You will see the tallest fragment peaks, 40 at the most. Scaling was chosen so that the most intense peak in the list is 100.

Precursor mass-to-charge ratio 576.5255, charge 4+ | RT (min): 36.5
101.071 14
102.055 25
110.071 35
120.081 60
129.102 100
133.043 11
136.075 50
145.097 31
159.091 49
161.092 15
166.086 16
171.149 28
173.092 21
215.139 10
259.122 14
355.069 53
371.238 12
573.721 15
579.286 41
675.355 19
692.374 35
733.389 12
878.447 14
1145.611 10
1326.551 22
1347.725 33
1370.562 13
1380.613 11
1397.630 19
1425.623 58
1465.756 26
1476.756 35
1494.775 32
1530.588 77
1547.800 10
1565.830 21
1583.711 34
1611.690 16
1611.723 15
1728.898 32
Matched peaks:
- y1 +F, 166.086
- y5, 579.286
- y6 +L, 692.374
- y7 +W, 878.447
- b2 +TA, 173.092
- b11, 1326.551
- b12 +V, 1425.623
- b13 +W, 1611.723
- y6-17, 675.355
- a2, 145.097
- a12, 1397.630
- a13, 1583.711
- imm. Q, 101.071
- imm. H, 110.071
- imm. F, 120.081
- imm. C(cam), 133.043
- imm. Y, 136.075
- imm. W, 159.091
Putative peptide: TAAHC(+57.02)HNDKYQVWLGKNNF
Confidence: 0.90
Elemental formula: C102H147N31O29S | Precursor neutral mass: 2302.073 Da | Stretches of unproven order: T1-A2, A3-Q11, G15-N18

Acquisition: Origin (species): Mus musculus. The study asks whether raised plasma GLP-1 and PYY after bariatric surgery come from changes in gut hormone production. Peptides were profiled in stomach, intestinal regions and pancreas of mice after vertical sleeve gastrectomy or sham surgery. Sample details: extract: 80% acetonitrile supernatant, HLB solid phase extraction, reduced and alkylated peptides. The spectra come from peptides that were not subjected to protease digestion. Analysis was carried out on Q Exactive.